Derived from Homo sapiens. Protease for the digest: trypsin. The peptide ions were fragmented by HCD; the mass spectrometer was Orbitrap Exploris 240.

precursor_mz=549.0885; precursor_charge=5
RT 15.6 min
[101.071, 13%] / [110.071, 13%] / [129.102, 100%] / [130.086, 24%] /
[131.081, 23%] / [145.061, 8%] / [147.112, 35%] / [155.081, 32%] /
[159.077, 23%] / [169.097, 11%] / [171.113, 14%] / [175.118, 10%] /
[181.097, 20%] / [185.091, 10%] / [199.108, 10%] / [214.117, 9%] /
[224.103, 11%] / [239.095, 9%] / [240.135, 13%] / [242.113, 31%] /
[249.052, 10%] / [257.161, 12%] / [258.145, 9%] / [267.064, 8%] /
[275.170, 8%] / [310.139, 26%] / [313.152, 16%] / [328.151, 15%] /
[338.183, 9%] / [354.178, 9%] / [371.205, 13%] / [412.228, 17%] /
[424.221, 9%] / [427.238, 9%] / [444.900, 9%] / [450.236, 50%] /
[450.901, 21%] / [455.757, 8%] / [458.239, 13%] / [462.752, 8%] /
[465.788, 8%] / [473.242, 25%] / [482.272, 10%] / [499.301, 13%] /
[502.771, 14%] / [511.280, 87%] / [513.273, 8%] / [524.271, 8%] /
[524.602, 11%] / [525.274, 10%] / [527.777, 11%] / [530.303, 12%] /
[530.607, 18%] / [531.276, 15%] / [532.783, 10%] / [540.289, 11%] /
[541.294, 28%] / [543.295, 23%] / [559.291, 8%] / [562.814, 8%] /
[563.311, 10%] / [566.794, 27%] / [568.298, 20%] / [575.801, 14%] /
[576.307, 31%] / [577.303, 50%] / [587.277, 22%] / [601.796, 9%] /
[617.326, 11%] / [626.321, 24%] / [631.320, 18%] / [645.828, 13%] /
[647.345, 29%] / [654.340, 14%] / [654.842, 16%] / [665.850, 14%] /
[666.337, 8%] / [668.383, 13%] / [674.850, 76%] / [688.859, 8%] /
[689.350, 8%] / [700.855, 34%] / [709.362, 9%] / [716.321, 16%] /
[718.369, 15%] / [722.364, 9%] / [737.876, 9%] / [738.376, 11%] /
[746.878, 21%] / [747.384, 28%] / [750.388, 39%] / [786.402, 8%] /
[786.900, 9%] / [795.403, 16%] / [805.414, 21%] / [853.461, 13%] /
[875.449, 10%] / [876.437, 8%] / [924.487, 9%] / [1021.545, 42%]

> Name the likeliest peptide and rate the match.
KNQKPSQVNGAPGSPTEPAGQKQHQK
ID confidence: very strong
Other contenders: none

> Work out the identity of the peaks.
147.112 (y_1) | 275.170 (y_2) | 412.228 (y_3) | 540.289 (y_4) | 668.383 (y_5) | 853.461 (y_7) | 427.238 (y_7(2+)) | 924.487 (y_8) | 462.752 (y_8(2+)) | 1021.545 (y_9) | 511.280 (y_9(2+)) | 575.801 (y_10(2+)) | 626.321 (y_11(2+)) | 674.850 (y_12(2+)) | 450.236 (y_12(3+)) | 718.369 (y_13(2+)) | 746.878 (y_14(2+)) | 795.403 (y_15(2+)) | 530.607 (y_15(3+)) | 371.205 (b_3) | 499.301 (b_4) | 455.757 (b_8(2+)) | 541.294 (b_10(2+)) | 531.276 (b_16(3+)) | 129.102 (y_1-H2O) | 130.086 (y_1-NH3) | 257.161 (y_2-H2O) | 258.145 (y_2-NH3) | 502.771 (y_9-NH3(2+)) | 566.794 (y_10-H2O(2+)) | 617.326 (y_11-H2O(2+)) | 665.850 (y_12-H2O(2+)) | 666.337 (y_12-NH3(2+)) | 709.362 (y_13-H2O(2+)) | 737.876 (y_14-H2O(2+)) | 738.376 (y_14-NH3(2+)) | 786.402 (y_15-H2O(2+)) | 786.900 (y_15-NH3(2+)) | 354.178 (b_3-NH3) | 482.272 (b_4-NH3) | 532.783 (b_10-NH3(2+)) | 568.298 (b_11-NH3(2+)) | 688.859 (b_14-NH3(2+)) | 145.061 (GS internal) | 155.081 (PG internal) | 169.097 (AP internal) | 171.113 (PT-CO internal) | 181.097 (PT-H2O internal) | 185.091 (PS internal) | 199.108 (PT internal) | 214.117 (VN internal) | 224.103 (PGS-H2O internal) | 242.113 (PGS internal) | 310.139 (PTE-H2O internal) | 313.152 (PSQ internal) | 328.151 (PTE internal) | 101.071 (imm Q) | 110.071 (imm H) | 747.384 (y_14(2+) M+1)

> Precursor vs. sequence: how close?
Compared with the calculated m/z (549.0874), the error amounts to +2.1 ppm.